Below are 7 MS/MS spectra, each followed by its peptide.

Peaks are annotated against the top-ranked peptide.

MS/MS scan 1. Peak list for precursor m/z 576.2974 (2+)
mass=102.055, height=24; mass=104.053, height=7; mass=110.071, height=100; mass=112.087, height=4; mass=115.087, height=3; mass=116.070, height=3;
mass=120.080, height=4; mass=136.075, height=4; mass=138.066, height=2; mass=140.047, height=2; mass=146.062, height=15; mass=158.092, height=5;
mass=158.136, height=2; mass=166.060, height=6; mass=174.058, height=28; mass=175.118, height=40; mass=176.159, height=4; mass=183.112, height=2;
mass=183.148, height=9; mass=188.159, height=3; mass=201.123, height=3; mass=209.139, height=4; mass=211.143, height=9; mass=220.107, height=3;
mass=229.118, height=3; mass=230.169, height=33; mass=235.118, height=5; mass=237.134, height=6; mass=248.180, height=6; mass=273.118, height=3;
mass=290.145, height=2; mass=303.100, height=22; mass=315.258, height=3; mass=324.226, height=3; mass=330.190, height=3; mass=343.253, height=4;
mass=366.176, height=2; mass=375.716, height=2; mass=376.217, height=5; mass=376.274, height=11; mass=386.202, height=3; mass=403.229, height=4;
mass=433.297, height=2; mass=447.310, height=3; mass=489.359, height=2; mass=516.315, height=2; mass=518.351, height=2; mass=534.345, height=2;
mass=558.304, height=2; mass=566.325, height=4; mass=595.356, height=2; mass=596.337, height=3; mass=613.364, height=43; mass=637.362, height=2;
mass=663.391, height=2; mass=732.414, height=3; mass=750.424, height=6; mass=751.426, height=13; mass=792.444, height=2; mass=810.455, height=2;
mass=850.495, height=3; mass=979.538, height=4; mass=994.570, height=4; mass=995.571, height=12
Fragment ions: 110.071 -> immonium H; 613.364 -> y5; 175.118 -> y1; 174.058 -> b1; 102.055 -> immonium E; 303.100 -> b2; 146.062 -> a1; 211.143 -> PI internal; 183.148 -> PI-28 internal; 104.053 -> immonium M; 750.424 -> y6; 237.134 -> VH internal; 158.092 -> y1-17; 235.118 -> HP internal; 209.139 -> VH-28 internal; 403.229 -> y3; 112.087 -> immonium R-17; 732.414 -> y6-18; 273.118 -> y2-17; 596.337 -> y5-17; 386.202 -> y3-17; 324.226 -> PIL internal; 201.123 -> EV-28 internal; 229.118 -> EV internal; 516.315 -> y4; 375.716 -> y6^2+; 290.145 -> y2; 366.176 -> b6-18^2+; 595.356 -> y5-18
Best hit: [+42.0106]-MEVHPILDR
How sure: 0.99
Runners-up: nothing close

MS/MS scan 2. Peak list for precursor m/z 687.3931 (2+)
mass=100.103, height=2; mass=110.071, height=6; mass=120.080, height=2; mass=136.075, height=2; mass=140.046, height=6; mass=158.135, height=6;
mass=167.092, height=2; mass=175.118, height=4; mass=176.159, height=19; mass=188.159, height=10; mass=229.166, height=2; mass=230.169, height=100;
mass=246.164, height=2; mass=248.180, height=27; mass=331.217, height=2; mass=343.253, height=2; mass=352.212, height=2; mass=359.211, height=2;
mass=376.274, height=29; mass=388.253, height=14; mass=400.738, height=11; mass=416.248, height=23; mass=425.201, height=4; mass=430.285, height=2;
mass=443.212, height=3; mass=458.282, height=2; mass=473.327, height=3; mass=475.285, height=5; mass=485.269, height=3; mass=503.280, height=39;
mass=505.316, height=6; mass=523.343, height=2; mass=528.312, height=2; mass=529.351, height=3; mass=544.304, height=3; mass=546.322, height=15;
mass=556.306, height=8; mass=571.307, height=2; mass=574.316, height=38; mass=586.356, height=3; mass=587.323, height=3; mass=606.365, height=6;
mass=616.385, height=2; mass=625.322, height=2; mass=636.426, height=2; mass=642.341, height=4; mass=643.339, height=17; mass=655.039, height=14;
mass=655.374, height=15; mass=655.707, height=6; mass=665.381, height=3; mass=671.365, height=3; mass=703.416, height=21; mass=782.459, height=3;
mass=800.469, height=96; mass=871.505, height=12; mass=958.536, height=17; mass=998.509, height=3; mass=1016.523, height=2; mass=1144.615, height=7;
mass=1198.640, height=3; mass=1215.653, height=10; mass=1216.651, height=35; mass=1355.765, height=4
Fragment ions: 230.169 -> cleaved tag; 800.469 -> y5; 503.280 -> b2; 574.316 -> b3; 376.274 -> y1; 416.248 -> b1; 703.416 -> y4; 958.536 -> y7; 546.322 -> a3; 388.253 -> a1; 871.505 -> y6; 400.738 -> y5^2+; 556.306 -> b3-18; 606.365 -> y3; 505.316 -> y2; 475.285 -> a2; 425.201 -> PPTE internal; 485.269 -> b2-18; 782.459 -> y5-18; 671.365 -> b4; 998.509 -> b7; 352.212 -> y4^2+
Best hit: [+229.1629]-WSAPPTEK[+229.1629]
How sure: 0.99
Runners-up: nothing close

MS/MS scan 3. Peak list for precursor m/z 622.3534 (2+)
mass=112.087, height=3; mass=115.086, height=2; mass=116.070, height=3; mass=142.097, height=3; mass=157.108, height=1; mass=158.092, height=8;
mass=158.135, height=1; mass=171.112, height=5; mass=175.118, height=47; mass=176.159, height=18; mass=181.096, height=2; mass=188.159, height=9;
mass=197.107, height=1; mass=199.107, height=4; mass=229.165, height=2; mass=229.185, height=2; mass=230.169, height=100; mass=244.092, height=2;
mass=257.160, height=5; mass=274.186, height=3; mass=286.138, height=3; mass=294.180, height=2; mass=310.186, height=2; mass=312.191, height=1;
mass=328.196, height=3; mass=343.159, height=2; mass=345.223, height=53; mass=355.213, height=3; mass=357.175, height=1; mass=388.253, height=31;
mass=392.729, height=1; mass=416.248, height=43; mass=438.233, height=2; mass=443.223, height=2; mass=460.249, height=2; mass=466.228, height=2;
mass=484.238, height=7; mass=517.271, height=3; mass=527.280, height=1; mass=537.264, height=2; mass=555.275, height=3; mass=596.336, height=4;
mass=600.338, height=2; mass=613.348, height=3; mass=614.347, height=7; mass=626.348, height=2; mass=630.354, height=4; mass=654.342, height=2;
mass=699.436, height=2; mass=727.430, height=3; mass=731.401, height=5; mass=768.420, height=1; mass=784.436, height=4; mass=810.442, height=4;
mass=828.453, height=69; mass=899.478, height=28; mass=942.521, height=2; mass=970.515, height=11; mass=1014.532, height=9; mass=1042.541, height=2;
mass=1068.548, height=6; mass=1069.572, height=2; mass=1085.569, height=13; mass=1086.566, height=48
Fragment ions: 230.169 -> cleaved tag; 828.453 -> y8; 345.223 -> y3; 175.118 -> y1; 416.248 -> b1; 388.253 -> a1; 899.478 -> b6; 970.515 -> b7; 158.092 -> y1-17; 614.347 -> b3; 484.238 -> PTLGD internal; 257.160 -> y2-17; 171.112 -> LG internal; 731.401 -> y7; 810.442 -> y8-18; 596.336 -> b3-18; 630.354 -> y6; 199.107 -> PT internal; 727.430 -> b4; 286.138 -> LGD internal; 517.271 -> y5; 555.275 -> PTLGDA internal; 112.087 -> immonium R-17; 274.186 -> y2; 613.348 -> parent-18^2+; 328.196 -> y3-17; 181.096 -> PT-18 internal; 294.180 -> PTL-18 internal; 244.092 -> GDA internal; 443.223 -> y4-17; 460.249 -> y4; 699.436 -> a4; 942.521 -> a7; 343.159 -> GDAV internal; 312.191 -> PTL internal; 357.175 -> LGDA internal; 157.108 -> y1-18
Best hit: [+229.1629]-WPTLGDAVR
How sure: 0.99
Runners-up: nothing close

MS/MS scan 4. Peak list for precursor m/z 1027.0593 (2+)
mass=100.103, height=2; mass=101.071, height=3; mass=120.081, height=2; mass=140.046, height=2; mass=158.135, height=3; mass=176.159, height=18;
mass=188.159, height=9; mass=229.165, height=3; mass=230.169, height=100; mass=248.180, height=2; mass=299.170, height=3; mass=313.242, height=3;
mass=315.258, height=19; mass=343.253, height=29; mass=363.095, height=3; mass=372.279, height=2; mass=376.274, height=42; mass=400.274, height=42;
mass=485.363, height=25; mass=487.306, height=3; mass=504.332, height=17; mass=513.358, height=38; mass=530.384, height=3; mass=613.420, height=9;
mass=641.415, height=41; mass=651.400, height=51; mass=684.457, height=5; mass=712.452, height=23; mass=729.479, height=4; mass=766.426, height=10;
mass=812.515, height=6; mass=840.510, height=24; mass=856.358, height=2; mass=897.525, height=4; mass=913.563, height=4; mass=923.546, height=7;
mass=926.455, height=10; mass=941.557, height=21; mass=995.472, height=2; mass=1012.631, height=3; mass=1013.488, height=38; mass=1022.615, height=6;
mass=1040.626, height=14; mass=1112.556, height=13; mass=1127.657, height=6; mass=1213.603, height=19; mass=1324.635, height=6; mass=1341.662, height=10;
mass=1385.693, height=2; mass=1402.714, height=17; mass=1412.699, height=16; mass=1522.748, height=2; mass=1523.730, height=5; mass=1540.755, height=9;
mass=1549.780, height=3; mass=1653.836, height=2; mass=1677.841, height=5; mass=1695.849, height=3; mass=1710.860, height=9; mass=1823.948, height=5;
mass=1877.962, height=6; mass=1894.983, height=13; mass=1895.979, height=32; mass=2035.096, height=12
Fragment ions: 230.169 -> cleaved tag; 651.400 -> y3; 400.274 -> b2; 376.274 -> y1; 641.415 -> b4; 513.358 -> b3; 1013.488 -> y6; 343.253 -> b1; 485.363 -> a3; 840.510 -> b6; 712.452 -> b5; 941.557 -> b7; 315.258 -> a1; 1213.603 -> y8; 1402.714 -> b11; 504.332 -> y2; 1412.699 -> y10; 1040.626 -> b8; 1112.556 -> y7; 926.455 -> y5; 766.426 -> y4; 1341.662 -> y9; 1710.860 -> y13; 1540.755 -> y11; 613.420 -> a4; 923.546 -> b7-18; 1127.657 -> b9; 812.515 -> a6; 1324.635 -> y9-17; 1022.615 -> b8-18; 1523.730 -> y11-17; 684.457 -> a5; 1677.841 -> b13; 913.563 -> a7; 1549.780 -> b12; 1012.631 -> a8; 487.306 -> y2-17; 101.071 -> immonium Q; 299.170 -> GIQ internal; 363.095 -> SC[+57.0215]D internal; 1653.836 -> y12; 372.279 -> a2; 995.472 -> y6-18; 1385.693 -> b11-17; 120.081 -> immonium F; 1522.748 -> y11-18
Best hit: [+229.1629]-LGIQAQTVSC[+57.0215]DFQK[+229.1629]
How sure: 0.99
Runners-up: nothing close

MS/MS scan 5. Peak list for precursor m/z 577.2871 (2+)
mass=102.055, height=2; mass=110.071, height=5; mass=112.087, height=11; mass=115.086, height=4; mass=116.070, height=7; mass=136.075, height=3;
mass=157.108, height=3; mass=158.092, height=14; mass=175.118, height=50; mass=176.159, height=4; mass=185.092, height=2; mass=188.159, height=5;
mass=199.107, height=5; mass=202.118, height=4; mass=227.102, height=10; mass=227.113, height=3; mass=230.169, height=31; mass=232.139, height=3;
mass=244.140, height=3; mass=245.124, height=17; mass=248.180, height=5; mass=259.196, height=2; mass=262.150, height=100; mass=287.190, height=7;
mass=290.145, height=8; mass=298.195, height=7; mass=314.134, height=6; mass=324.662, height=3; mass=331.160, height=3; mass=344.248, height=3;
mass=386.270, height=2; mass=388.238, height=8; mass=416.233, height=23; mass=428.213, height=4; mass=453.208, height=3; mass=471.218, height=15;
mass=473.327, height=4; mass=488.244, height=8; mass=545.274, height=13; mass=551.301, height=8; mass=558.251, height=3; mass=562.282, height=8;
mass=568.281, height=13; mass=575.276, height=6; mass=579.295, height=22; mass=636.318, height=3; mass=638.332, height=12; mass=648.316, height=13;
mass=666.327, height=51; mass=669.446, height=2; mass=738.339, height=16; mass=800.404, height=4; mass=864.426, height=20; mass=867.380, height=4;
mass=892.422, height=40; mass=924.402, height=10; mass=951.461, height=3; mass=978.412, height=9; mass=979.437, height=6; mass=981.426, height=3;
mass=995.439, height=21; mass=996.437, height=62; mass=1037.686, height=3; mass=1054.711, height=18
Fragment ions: 262.150 -> y2; 666.327 -> b4; 175.118 -> y1; 892.422 -> b6; 230.169 -> cleaved tag; 416.233 -> b2; 579.295 -> b3; 864.426 -> a6; 245.124 -> y2-17; 738.339 -> y6; 471.218 -> y4-17; 158.092 -> y1-17; 568.281 -> parent-18^2+; 648.316 -> b4-18; 638.332 -> a4; 112.087 -> immonium R-17; 227.102 -> PE internal; 488.244 -> y4; 551.301 -> a3; 388.238 -> a2; 287.190 -> b1; 314.134 -> SPE internal; 575.276 -> y5; 199.107 -> PE-28 internal; 867.380 -> y7; 136.075 -> immonium Y; 244.140 -> y2-18; 157.108 -> y1-18; 558.251 -> y5-17; 102.055 -> immonium E; 259.196 -> a1; 185.092 -> SP internal
Best hit: [+229.1629]-GEYSPESR
How sure: 0.99
Runners-up: nothing close

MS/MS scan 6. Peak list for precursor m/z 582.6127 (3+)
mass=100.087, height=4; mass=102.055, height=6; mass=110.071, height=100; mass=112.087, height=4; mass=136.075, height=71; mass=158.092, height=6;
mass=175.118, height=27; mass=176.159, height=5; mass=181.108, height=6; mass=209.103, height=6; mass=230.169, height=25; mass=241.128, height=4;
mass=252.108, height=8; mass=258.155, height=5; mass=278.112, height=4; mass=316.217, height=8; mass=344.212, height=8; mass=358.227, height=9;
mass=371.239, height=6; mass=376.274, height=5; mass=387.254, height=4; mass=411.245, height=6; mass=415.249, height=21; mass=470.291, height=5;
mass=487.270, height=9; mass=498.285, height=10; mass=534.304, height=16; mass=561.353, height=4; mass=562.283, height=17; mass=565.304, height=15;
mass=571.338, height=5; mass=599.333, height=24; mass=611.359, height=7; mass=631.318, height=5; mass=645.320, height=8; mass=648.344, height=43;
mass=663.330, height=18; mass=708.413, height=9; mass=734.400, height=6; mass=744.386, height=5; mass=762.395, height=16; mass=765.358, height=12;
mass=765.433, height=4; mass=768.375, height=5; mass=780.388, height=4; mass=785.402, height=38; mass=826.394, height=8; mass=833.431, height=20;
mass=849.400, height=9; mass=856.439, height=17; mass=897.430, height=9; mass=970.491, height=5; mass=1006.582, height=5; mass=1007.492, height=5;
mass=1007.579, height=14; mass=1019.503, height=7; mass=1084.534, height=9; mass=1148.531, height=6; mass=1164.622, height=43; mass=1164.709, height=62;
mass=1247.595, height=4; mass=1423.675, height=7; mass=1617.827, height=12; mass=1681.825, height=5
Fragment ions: 110.071 -> immonium H; 136.075 -> immonium Y; 648.344 -> y5-64; 785.402 -> y6-64; 175.118 -> y1; 230.169 -> cleaved tag; 599.333 -> b4-64; 415.249 -> b2; 833.431 -> b6-64; 663.330 -> b4; 562.283 -> b3; 856.439 -> y7-64; 762.395 -> b5-64; 534.304 -> y4-64; 498.285 -> b3-64; 1084.534 -> b8-64; 849.400 -> y6; 897.430 -> b6; 344.212 -> b1; 316.217 -> a1; 645.320 -> b4-18; 826.394 -> b5; 1019.503 -> y8-64; 371.239 -> y3-64; 1148.531 -> b8; 158.092 -> y1-17; 258.155 -> y2-64; 970.491 -> b7-64; 112.087 -> immonium R-17; 387.254 -> a2; 1247.595 -> b9-64
Best hit: [+229.1629]-NAM[+15.9949]TYAHNYLM[+15.9949]R
How sure: 0.99
Runners-up: nothing close

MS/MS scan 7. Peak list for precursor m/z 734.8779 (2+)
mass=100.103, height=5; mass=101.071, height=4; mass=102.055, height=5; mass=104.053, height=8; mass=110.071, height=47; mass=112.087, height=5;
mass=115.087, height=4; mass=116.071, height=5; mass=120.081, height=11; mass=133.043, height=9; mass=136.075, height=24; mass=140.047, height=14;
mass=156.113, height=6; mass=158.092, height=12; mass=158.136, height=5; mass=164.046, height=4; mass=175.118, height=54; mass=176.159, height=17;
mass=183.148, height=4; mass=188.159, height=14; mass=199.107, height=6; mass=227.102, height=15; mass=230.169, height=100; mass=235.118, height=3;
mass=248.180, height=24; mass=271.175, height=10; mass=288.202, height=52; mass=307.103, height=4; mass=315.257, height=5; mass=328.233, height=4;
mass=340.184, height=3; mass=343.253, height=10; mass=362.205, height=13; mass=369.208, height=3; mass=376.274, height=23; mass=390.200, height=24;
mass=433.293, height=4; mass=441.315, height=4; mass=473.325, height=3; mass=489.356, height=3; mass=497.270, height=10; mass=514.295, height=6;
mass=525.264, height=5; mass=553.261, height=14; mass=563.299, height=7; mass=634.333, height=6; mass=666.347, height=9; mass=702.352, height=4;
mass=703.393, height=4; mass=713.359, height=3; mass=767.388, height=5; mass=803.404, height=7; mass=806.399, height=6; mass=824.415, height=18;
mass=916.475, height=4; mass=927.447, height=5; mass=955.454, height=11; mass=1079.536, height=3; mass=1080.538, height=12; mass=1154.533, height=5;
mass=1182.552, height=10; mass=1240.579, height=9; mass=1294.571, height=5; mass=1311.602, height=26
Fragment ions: 230.169 -> cleaved tag; 175.118 -> y1; 288.202 -> y2; 136.075 -> immonium Y; 390.200 -> b1; 824.415 -> b5; 553.261 -> b2; 362.205 -> a1; 158.092 -> y1-17; 955.454 -> b6; 271.175 -> y2-17; 497.270 -> y4-17; 666.347 -> b3; 133.043 -> immonium C(cam); 104.053 -> immonium M; 803.404 -> y7; 514.295 -> y4; 806.399 -> b5-18; 112.087 -> immonium R-17; 525.264 -> a2; 767.388 -> b4; 102.055 -> immonium E; 916.475 -> y8; 702.352 -> y6; 340.184 -> PEL internal; 1079.536 -> y9
Best hit: [+229.1629]-C[+57.0215]YLTGMPELR
How sure: 0.99
Runners-up: nothing close

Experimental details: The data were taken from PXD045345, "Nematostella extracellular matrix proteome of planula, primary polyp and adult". The analysed material came from Nematostella vectensis. Protein digestion was performed with trypsin. Spectra were acquired on Q Exactive.